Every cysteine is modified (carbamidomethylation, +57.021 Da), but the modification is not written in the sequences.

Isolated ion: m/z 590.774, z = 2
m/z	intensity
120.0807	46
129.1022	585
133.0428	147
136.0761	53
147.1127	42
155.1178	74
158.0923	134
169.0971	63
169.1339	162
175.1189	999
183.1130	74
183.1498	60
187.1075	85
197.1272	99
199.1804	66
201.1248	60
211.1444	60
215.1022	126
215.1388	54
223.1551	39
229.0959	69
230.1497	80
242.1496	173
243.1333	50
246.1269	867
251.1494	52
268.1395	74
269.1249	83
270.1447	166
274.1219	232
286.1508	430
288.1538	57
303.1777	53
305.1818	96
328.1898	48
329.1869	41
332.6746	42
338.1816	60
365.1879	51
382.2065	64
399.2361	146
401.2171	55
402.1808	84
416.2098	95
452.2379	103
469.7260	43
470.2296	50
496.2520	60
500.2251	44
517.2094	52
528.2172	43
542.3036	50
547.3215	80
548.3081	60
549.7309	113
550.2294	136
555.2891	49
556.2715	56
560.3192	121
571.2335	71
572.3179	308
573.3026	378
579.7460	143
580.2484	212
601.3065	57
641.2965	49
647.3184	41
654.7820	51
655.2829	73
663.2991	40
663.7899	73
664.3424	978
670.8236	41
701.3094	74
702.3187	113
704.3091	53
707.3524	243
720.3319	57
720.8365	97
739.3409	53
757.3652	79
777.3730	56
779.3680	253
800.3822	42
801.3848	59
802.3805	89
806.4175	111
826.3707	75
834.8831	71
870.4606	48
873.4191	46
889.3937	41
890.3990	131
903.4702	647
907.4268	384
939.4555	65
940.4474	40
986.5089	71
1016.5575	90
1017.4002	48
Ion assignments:
133.0428 a1
136.0761 Y immonium
158.0923 y1-NH3
175.1189 y1
246.1269 a2
274.1219 b2
332.6746 y6²⁺
338.1816 y2
402.1808 b3
496.2520 y4
517.2094 b4
647.3184 y6-NH3
664.3424 y6
779.3680 y7
890.3990 y8-NH3
907.4268 y8
Possible peptides:
1. CLQDPASAYR (99%)
Intensity explained: 35%
Bonds covered: 6 of 9
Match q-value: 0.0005
Protein match: Cholesteryl ester transfer protein (cetp, A0A8P4K1R6)
Protein positions: 25-34
Neutral mass: 1179.533 Da

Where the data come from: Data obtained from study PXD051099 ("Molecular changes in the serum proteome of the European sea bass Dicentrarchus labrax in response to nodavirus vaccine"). The sample was sourced from Dicentrarchus labrax. Sample conditions: material: blood serum. Digestion was done with trypsin. Data acquired on Orbitrap Exploris 480.